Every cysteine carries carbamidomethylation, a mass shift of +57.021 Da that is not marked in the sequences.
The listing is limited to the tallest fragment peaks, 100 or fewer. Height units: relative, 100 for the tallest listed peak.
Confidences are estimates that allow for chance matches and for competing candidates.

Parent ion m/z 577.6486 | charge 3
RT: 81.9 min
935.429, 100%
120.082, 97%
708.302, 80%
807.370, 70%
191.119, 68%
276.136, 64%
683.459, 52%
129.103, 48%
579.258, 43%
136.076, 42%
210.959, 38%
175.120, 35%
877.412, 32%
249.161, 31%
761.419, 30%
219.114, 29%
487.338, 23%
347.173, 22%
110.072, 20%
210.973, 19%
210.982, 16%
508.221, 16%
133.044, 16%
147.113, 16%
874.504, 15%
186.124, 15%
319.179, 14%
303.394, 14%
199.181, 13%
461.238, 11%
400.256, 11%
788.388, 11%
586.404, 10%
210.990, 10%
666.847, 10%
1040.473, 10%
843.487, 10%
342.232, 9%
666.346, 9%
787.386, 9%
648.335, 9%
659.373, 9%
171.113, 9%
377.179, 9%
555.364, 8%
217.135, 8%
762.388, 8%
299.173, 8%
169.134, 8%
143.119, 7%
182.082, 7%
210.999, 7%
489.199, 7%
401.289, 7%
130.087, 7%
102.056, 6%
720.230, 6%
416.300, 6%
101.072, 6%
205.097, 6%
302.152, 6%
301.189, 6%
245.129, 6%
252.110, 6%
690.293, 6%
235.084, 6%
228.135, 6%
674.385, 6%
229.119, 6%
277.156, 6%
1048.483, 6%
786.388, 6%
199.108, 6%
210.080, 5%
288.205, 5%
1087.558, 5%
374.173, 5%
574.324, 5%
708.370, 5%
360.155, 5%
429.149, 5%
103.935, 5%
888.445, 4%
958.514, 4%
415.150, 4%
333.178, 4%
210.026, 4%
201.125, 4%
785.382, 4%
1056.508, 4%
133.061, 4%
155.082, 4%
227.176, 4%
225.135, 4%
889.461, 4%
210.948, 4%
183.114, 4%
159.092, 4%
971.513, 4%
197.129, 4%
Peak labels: 147.113 = y1+ +K | 416.300 = y3+ +LR | 487.338 = y4+ +A | 586.404 = y5+ +V | 683.459 = y6+ +P | 342.232 = y6++ | 843.487 = y7+ +C | 958.514 = y8+ +D | 1087.558 = y9+ +E | 666.346 = y11++ +PF | 171.113 = b2+ +LG | 400.256 = b4+ +KT | 249.161 = b5++ +P | 888.445 = b8+ +FED | 1048.483 = b9+ +C | 129.103 = y1-H2O+ | 130.087 = y1-NH3+ | 143.119 = a2+ | 374.173 = int. PFE | 489.199 = int. PFED | 102.056 = E immonium | 120.082 = F immonium | 133.044 = C(cam) immonium | 666.847 = y11++ iso1
Putative IDs:
1. LGKTPFEDCPVALRK (0.99)
Molecular formula: C77H127N21O22S
Monoisotopic mass: 1729.9185 Da
Precursor error: +3.1 ppm
Explained intensity: 27%
Taxon: Drosophila melanogaster
Stretches of unproven order: L1-G2, K3-T4, L13-R14

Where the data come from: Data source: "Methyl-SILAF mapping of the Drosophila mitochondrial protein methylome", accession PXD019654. The sample material stems from Drosophila melanogaster. Proteolysis was carried out with trypsin. Fragmentation | HCD.